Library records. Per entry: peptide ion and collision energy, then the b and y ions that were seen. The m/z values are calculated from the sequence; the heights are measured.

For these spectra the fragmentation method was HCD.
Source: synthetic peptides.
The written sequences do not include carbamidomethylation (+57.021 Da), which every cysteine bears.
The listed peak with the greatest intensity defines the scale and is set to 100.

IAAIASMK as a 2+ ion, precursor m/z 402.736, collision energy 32
620.344	100 "y6"
691.381	98 "y7"
185.128	93 "b2"
436.222	71 "y4"
365.185	62 "y3"
256.166	43 "b3"
278.153	39 "y2"
549.307	32 "y5"
147.113	31 "y1"
275.157	1 "y5^2"

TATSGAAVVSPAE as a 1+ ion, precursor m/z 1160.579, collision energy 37
316.150	100 "y3"
560.267	66 "b7"
173.092	56 "b2"
489.230	42 "b6"
403.182	38 "y4"
274.140	28 "b3"
219.098	26 "y2"
659.336	14 "b8"
418.193	13 "b5"
148.060	9 "y1"
361.172	6 "b4"

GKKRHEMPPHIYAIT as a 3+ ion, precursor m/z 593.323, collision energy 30
773.409	100 "b13^2"
599.817	98 "b10^2"
656.359	50 "b11^2"
120.066	39 "y1"
737.890	34 "b12^2"
829.951	26 "b14^2"
233.150	13 "y2"
434.235	13 "b7^2"
867.462	7 "b7"
531.287	6 "b9^2"
482.761	4 "b8^2"
186.124	3 "b2"
736.421	3 "b6"
368.714	3 "b6^2"
911.499	3 "y8"